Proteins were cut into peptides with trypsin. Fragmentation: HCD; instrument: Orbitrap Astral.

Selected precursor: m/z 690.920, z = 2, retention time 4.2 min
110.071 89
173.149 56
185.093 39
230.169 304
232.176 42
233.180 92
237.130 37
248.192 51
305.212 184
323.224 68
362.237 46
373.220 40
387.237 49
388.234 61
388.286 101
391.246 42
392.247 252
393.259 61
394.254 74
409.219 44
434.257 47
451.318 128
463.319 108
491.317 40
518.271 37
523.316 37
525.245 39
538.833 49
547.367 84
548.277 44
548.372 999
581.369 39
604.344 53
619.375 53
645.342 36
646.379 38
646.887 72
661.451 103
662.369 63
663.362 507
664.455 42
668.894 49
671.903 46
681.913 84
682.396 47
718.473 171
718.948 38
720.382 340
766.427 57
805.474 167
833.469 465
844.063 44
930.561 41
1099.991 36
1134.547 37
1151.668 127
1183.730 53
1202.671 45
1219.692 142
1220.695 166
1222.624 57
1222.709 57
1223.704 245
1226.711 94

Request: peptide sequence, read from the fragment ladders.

The precursor at m/z 690.920, charge 2+, has a neutral mass of 1379.825 Da.

Reading from the C-terminal end, the y series starts at water plus a proton (19.018):
y1 451.318: +432.300 = K(+304.21)
y2 548.372: +97.054 = P
y3 661.451: +113.079 = L/I
y4 718.473: +57.022 = G
Difference between MH+ and the last y ion: 662.36 = an unassigned stretch

We read the b series from the N-terminus, starting from a proton (1.007):
b1 392.247: +391.240 = S with the terminal +304.21
b2 491.317: +99.070 = V
b4 663.362: +172.045 = a mass that would fit D + G
b5 720.382: +57.020 = G
b6 833.469: +113.087 = L/I
(MH+ - H2O) less the final b ion: 529.35 = a mass that would fit K(+304.21) + P

Sequence with mass gaps: (+304.21)-SV[172.045 Da]GLPK(+304.21). Mass does not tell L from I, so L stands for either.

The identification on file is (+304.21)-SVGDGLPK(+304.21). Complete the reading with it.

172.045 = GD (calculated 172.048)
Whole peptide: calculated 1379.827 Da, measured 1379.825.

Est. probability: 99%
Fragment assignments:
y1 451.318
y2 548.372
y3 661.451
y4 718.473
b1 392.247
b2 491.317
b4 663.362
b5 720.382
b6 833.469
b4-H2O 645.342
a2 463.319
a6 805.474
parent-H2O²⁺ 681.913
parent-NH3²⁺ 682.396
intact tag 305.212